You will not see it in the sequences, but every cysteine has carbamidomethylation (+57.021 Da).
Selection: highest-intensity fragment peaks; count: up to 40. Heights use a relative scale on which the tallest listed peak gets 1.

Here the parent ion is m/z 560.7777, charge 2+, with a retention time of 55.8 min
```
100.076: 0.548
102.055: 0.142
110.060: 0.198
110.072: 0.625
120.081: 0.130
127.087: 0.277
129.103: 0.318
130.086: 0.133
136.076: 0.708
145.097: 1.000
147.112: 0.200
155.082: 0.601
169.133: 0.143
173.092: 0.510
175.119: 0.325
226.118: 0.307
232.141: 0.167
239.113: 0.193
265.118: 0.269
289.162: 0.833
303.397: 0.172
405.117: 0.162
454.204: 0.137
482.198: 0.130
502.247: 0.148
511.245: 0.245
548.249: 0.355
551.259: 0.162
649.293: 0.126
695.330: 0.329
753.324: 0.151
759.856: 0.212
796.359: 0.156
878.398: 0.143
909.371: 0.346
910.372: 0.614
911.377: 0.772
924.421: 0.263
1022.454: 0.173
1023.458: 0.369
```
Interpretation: VPGAFTPGCSK, probability 99%
Mods: only the fixed ones; Calculated monoisotopic mass: 1119.5383 Da; Cleavages seen: 6 of 10; From protein: Peroxiredoxin-5, mitochondrial (PRDX5, P30044); Species: Homo sapiens; Neutral mass: 1119.541 Da; Termini: one end was not made by the enzyme; Stretches of unproven order: G3-A4, P7-S10
Ion assignments:
```
100.076: 0.548 [unassigned]
102.055: 0.142 [unassigned]
110.060: 0.198 [unassigned]
110.072: 0.625 [unassigned]
120.081: 0.130 [Imm-F]
127.087: 0.277 [unassigned]
129.103: 0.318 [y1-H2O]
130.086: 0.133 [y1-NH3]
136.076: 0.708 [unassigned]
145.097: 1.000 [unassigned]
147.112: 0.200 [y1]
155.082: 0.601 [unassigned]
169.133: 0.143 [a2]
173.092: 0.510 [unassigned]
175.119: 0.325 [unassigned]
226.118: 0.307 [unassigned]
232.141: 0.167 [unassigned]
239.113: 0.193 [unassigned]
265.118: 0.269 [unassigned]
289.162: 0.833 [unassigned]
303.397: 0.172 [unassigned]
405.117: 0.162 [unassigned]
454.204: 0.137 [y9-NH3(2+)]
482.198: 0.130 [unassigned]
502.247: 0.148 [unassigned]
511.245: 0.245 [y10(2+)]
548.249: 0.355 [y5]
551.259: 0.162 [unassigned]
649.293: 0.126 [y6]
695.330: 0.329 [unassigned]
753.324: 0.151 [unassigned]
759.856: 0.212 [unassigned]
796.359: 0.156 [y7]
878.398: 0.143 [unassigned]
909.371: 0.346 [unassigned]
910.372: 0.614 [unassigned]
911.377: 0.772 [unassigned]
924.421: 0.263 [y9]
1022.454: 0.173 [unassigned]
1023.458: 0.369 [unassigned]
```

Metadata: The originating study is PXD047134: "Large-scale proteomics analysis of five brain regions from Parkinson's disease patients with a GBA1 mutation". Biological source: Homo sapiens. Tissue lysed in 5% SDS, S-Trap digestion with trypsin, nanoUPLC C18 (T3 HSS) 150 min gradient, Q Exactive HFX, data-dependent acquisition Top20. Digestion: trypsin. Fragmentation | HCD.